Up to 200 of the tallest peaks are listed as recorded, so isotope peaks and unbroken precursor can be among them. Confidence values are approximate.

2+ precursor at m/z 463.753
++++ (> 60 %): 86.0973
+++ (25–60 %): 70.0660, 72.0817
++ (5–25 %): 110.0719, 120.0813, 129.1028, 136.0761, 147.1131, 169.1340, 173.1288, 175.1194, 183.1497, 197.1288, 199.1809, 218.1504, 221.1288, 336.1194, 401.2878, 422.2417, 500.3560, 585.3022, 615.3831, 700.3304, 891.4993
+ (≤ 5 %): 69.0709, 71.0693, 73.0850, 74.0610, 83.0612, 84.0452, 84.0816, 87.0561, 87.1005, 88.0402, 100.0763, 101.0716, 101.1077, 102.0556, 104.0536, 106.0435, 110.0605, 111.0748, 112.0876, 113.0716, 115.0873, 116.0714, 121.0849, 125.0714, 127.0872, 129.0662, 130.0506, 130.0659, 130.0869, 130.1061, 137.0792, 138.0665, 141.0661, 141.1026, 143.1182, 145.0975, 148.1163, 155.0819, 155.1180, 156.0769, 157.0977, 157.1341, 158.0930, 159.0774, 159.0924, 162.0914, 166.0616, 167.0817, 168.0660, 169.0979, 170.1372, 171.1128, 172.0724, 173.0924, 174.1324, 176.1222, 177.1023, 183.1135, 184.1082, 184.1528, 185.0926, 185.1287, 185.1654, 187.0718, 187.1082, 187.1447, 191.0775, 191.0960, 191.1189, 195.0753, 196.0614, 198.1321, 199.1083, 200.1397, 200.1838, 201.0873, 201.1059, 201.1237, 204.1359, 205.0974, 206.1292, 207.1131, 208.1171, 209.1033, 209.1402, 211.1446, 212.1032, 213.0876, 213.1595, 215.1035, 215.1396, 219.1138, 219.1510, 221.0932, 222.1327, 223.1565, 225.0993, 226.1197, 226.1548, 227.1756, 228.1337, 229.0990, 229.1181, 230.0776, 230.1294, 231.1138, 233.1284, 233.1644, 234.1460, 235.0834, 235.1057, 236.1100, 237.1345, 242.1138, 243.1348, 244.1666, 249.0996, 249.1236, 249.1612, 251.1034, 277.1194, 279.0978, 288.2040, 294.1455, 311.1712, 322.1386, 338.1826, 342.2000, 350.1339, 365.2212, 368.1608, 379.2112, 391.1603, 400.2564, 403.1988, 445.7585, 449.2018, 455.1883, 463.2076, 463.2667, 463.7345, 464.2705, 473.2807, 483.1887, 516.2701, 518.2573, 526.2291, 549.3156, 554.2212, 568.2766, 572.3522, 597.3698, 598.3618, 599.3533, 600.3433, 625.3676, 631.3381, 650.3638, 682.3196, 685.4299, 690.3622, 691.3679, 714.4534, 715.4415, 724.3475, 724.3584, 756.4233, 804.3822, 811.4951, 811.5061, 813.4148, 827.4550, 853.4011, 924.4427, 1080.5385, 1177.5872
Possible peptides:
#1 LLDYGFAK: 0.99
Modified residues: none | Formula: C45H67N9O12 | Calculated monoisotopic mass: 925.4909 Da | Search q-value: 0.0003 | Protein: D-alanyl-D-alanine carboxypeptidase (SRIMR7_00835, A0ABY3YSP0) | Protein positions: 313-320 | Taxon: Streptomyces rimosus | Precursor neutral mass: 925.491 Da | Residues the ladder does not order: none
Fragment assignments: 147.11: y1, 218.15: y2, 365.22: y3, 422.24: y4, 585.30: y5, 700.33: y6, 813.41: y7, 227.18: b2, 342.20: b3, 129.10: y1-H2O, 130.09: y1-NH3, 200.14: y2-H2O, 201.12: y2-NH3, 568.28: y5-NH3, 682.32: y6-H2O, 199.18: a2, 177.10: internal GF-CO, 191.12: internal FA-CO, 205.10: internal GF, 219.11: internal FA, 221.09: internal YG, 229.12: internal LD, 251.10: internal DY-CO, 279.10: internal DY, 336.12: internal DYG, 368.16: internal YGF, 449.20: internal LDYG, 483.19: internal DYGF, 84.08: Imm-K-NH3, 86.10: Imm-L/I, 88.04: Imm-D, 101.11: Imm-K, 120.08: Imm-F, 136.08: Imm-Y, 87.10: Imm-L/I 13C, 121.08: Imm-F 13C, 137.08: Imm-Y 13C, 148.12: y1 13C, 200.18: a2 13C, 219.15: y2 13C

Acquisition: The sample was sourced from Streptomyces rimosus subsp. rimosus. Sample details: material: cells. Enzymatic digestion was performed using trypsin. Spectra were acquired on Q Exactive HF. Note that fragments of known charge are reported as if singly charged.